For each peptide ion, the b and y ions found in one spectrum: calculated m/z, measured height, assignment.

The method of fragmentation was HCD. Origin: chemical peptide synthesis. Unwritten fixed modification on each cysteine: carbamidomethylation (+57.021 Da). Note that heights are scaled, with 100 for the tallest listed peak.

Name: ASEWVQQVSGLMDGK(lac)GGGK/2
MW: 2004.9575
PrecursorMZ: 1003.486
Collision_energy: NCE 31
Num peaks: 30
147.113 7 y1
204.134 6 y2
261.156 21 y3
288.119 38 b3
318.177 51 y4
474.198 44 b4
496.247 2 y10 2+
518.293 7 y5
573.267 40 b5
575.315 51 y6
589.298 1 y12 2+
690.342 22 y7
701.325 16 b6
717.356 1 y14 2+
821.382 42 y8
829.384 17 b7
859.930 3 y16 2+
924.451 1 y17 2+
928.452 20 b8
934.466 6 y9
991.488 41 y10
1015.484 1 b9
1072.506 1 b10
1078.520 100 y11
1177.588 56 y12
1185.590 3 b11
1305.647 27 y13
1433.705 31 y14
1532.774 11 y15
1718.853 3 y16

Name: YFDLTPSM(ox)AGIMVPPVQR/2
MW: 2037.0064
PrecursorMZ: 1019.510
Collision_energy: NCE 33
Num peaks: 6
175.119 31 y1
426.166 27 b3
596.352 100 y5
826.460 13 y7
996.566 19 y9
1398.723 28 y13

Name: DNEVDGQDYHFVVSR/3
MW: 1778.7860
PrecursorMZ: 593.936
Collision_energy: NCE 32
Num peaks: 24
175.119 43 y1
230.077 84 b2
262.151 30 y2
359.120 44 b3
361.219 27 y3
372.711 21 y6 2+
454.243 16 y7 2+
458.188 4 b4
460.288 33 y4
511.756 16 y8 2+
573.215 1 b5
575.786 19 y9 2+
604.296 66 y10 2+
607.356 46 y5
661.810 100 y11 2+
711.344 43 y12 2+
744.415 41 y6
759.828 1 b13 2+
775.865 11 y13 2+
907.478 17 y7
1022.505 31 y8
1150.564 3 y9
1207.585 3 y10
1322.612 3 y11

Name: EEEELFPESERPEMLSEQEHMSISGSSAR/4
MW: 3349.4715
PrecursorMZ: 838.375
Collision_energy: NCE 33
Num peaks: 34
175.119 8 y1
246.156 3 y2
259.092 48 b2
388.135 9 b3
420.220 2 y4
448.219 7 y9 2+
477.242 6 y5
516.748 19 y10 2+
517.178 7 b4
564.274 15 y6
581.269 3 y11 2+
630.262 5 b5
645.299 3 y12 2+
677.358 11 y7
711.333 2 y19 3+
753.336 6 y14 2+
764.390 54 y8
777.330 2 b6
783.358 4 y21 3+
809.878 2 y15 2+
826.373 11 y22 3+
858.724 100 y23 3+
895.430 33 y9
907.746 40 y24 3+
945.441 10 y25 3+
958.753 10 b24 3+
988.446 8 y18 2+
988.455 8 y26 3+
1031.452 3 b17 2+
1032.489 20 y10
1161.532 6 y11
1287.582 20 y23 2+
1289.590 6 y12
1418.633 2 y13

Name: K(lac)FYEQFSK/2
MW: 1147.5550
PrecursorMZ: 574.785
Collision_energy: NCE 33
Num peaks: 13
147.113 15 y1
234.145 24 y2
348.192 26 b2
381.213 30 y3
458.216 1 b6 2+
509.272 21 y4
511.255 15 b3
638.314 25 y5
640.298 4 b4
768.356 3 b5
801.378 100 y6
915.425 1 b6
948.446 53 y7

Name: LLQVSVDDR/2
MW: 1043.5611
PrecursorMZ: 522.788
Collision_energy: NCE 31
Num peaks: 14
175.119 87 y1
227.175 32 b2
290.146 56 y2
296.140 16 y5 2+
345.674 1 y6 2+
355.234 52 b3
405.173 34 y3
454.302 1 b4
504.241 21 y4
541.334 1 b5
591.273 90 y5
690.342 100 y6
818.400 77 y7
931.484 10 y8

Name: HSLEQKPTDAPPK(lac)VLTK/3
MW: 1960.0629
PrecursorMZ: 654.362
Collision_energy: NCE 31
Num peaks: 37
147.113 50 y1
225.098 73 b2
248.160 30 y2
298.145 1 b5 2+
338.182 20 b3
361.245 8 y3
362.193 15 b6 2+
410.719 25 b7 2+
427.771 34 y7 2+
460.313 13 y4
461.243 24 b8 2+
463.289 15 y8 2+
467.225 42 b4
518.757 3 b9 2+
554.275 45 b10 2+
595.283 44 b5
619.853 10 y11 2+
651.328 6 b12 2+
660.429 5 y5
723.378 23 b6
747.930 2 y13 2+
751.386 21 b13 2+
757.482 38 y6
812.451 3 y14 2+
820.431 1 b7
854.535 100 y7
857.462 20 b15 2+
868.993 15 y15 2+
912.509 19 y16 2+
925.572 32 y8
1036.506 13 b9
1040.599 24 y9
1107.543 9 b10
1141.646 4 y10
1238.699 52 y11
1301.648 3 b12
1366.794 9 y12

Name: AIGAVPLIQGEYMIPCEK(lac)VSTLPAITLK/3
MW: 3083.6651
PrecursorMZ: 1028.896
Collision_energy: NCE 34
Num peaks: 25
147.113 18 y1
185.128 10 b2
242.150 30 b3
260.197 13 y2
313.187 40 b4
361.245 50 y3
412.255 18 b5
474.329 15 y4
509.308 9 b6
545.366 4 y5
622.392 8 b7
642.419 100 y6
735.476 8 b8
755.503 19 y7
856.550 17 y8
863.535 6 b9
920.556 3 b10
943.582 87 y9
1042.651 40 y10
1049.599 11 b11
1212.662 13 b12
1242.767 15 y11
1343.703 7 b13
1371.809 9 y12
1456.787 6 b14

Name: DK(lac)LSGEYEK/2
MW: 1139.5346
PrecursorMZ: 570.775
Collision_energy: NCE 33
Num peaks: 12
147.113 11 y1
276.155 13 y2
316.150 73 b2
429.234 13 b3
439.219 25 y3
513.261 2 y8 2+
516.266 1 b4
568.261 5 y4
625.283 24 y5
702.330 2 b6
712.315 95 y6
825.399 100 y7

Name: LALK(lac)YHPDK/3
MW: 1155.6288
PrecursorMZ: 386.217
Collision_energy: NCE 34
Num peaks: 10
147.113 24 y1
185.128 17 b2
262.140 28 y2
359.193 100 y3
430.219 6 y6 2+
486.761 3 y7 2+
496.251 14 y4
659.315 20 y5
859.431 35 y6
972.515 3 y7

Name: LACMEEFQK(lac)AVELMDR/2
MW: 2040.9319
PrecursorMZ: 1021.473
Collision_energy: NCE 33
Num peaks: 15
175.119 63 y1
185.128 18 b2
290.146 24 y2
421.186 33 y3
534.270 56 y4
663.313 57 y5
762.381 47 y6
833.419 100 y7
1033.535 93 y8
1161.593 83 y9
1308.662 89 y10
1379.633 21 b11
1437.704 81 y11
1566.747 59 y12
1697.787 31 y13